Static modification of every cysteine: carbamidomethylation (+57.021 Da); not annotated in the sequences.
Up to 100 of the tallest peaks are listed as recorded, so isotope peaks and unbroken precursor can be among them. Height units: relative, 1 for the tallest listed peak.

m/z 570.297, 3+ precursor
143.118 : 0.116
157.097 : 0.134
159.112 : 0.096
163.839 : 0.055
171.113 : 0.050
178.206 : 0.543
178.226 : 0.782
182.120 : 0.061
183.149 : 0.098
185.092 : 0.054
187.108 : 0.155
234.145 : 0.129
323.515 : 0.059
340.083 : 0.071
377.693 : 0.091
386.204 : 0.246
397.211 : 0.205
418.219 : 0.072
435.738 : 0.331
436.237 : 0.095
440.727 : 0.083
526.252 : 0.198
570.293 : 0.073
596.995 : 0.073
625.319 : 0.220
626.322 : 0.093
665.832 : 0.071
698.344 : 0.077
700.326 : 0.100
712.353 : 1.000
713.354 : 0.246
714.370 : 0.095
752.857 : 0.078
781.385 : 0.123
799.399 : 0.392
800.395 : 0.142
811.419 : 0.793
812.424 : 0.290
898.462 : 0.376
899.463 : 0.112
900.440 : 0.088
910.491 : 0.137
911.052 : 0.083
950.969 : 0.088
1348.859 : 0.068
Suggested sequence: SPGTK[+114.0429]DVVVSVEYSK - 0.99
PTMs: a diglycine remnant of ubiquitin on K5; Elemental formula: C74H121N19O27; Theoretical neutral mass: 1707.8679 Da; Cleavages seen: 9 of 14; Source protein: Solute carrier family 12 member 2 (SLC12A2, P55011); Species: Homo sapiens; Order taken from the database: S1-P2, G3-D6, S14-K15
Ions assigned: 157.097 is a2, 159.112 is internal VS-CO, 185.092 is b2, 187.108 is internal VS, 234.145 is y2, 397.211 is y3, 440.727 is b8-H2O++, 526.252 is y4, 570.293 is parent+++, 625.319 is y5, 626.322 is y5 isotope, 700.326 is b6, 712.353 is y6, 713.354 is y6 isotope, 781.385 is b7-H2O, 799.399 is b7, 800.395 is b7 isotope, 811.419 is y7, 812.424 is y7 isotope, 898.462 is b8, 899.463 is b8 isotope, 910.491 is y8

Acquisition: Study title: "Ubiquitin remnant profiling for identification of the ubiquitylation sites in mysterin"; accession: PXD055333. The sample was sourced from Homo sapiens. Experimental condition: strain: HEK293T; material: cells; genotype: mysterin RING finger and ATPase mutant (H4014N/K2426A/K2775A) overexpression; extract: K-ε-GG ubiquitin remnant peptide enrichment. For digestion, trypsin was used. MS/MS on Orbitrap Fusion Lumos, fragmentation by HCD.